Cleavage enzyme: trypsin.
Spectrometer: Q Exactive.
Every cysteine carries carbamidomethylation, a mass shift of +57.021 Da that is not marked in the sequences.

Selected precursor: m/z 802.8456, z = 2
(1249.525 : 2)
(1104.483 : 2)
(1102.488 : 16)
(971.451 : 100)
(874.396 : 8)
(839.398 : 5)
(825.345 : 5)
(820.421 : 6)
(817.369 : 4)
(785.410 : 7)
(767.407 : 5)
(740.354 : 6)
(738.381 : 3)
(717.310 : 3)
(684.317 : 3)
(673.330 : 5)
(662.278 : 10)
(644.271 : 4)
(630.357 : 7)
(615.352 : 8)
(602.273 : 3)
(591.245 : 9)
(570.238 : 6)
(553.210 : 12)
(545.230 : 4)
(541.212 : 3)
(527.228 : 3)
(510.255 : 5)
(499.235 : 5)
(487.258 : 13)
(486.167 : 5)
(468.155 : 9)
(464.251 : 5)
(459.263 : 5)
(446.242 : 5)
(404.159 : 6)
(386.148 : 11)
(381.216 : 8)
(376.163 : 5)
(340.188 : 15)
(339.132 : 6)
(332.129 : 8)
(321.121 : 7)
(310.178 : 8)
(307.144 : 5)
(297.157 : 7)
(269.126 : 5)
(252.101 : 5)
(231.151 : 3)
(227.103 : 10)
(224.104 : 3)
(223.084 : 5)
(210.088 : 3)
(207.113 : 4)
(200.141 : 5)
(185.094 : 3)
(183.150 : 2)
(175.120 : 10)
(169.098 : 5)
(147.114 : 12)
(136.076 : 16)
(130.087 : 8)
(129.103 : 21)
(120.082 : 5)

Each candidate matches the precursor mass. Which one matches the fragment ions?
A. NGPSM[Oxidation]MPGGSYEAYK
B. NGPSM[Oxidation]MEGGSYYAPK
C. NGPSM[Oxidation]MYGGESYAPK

Candidate A. In terms of matched b and y ions, the counts are 12 for A, 6 for B and 6 for C.

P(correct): 99%
Peak assignments:
y9	971.451
y1-H2O	129.103
immonium Y	136.076
y10	1102.488
y1	147.114
PGGSYE internal	591.245
y2	310.178
y3	381.216
PSM[Oxidation] internal	332.129
y8	874.396
y1-NH3	130.087
b4-NH3	339.132
b6-CH4SO	570.238
b5-NH3	486.167
y5	673.330
b3-NH3	252.101
b3	269.126
y4	510.255
y7	817.369
PS internal	185.094
y13^2+	717.310
y11	1249.525